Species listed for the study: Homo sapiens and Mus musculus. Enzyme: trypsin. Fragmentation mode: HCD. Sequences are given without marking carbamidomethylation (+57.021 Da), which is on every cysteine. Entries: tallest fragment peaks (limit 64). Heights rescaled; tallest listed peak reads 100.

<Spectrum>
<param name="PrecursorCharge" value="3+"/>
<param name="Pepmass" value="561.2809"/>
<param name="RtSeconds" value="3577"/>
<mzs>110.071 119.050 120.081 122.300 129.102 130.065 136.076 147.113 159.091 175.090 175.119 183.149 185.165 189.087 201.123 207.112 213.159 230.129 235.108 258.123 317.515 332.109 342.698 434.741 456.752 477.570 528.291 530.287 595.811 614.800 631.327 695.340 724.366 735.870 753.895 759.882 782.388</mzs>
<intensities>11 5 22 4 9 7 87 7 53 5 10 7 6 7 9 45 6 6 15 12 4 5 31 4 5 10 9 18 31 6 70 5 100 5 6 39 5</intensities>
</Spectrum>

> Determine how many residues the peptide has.
Length: 13 residues.

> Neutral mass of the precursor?
1680.821 Da, from (m/z − 1.00728) × 3.

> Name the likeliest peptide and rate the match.
YAWAMFLDRPQQR
Chance of being right: 99%

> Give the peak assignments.
724.366 [y11^2] | 136.076 [Y immonium] | 631.327 [y10^2] | 159.091 [W immonium] | 207.112 [a2] | 759.882 [y12^2] | 342.698 [y5^2] | 595.811 [y9^2] | 120.081 [F immonium] | 530.287 [y8^2] | 235.108 [b2] | 258.123 [int AW] | 175.119 [y1] | 528.291 [y4] | 230.129 [int AW-28] | 456.752 [y7^2] | 782.388 [y6-17]

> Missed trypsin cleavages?
Count: 0.

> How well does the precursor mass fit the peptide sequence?
A theoretical m/z of 561.2804 puts the error at +0.8 ppm.

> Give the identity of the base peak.
The ion observed at m/z 724.366 is y11^2. It represents the last 11 residues (WAMFLDRPQQR), charge 2+.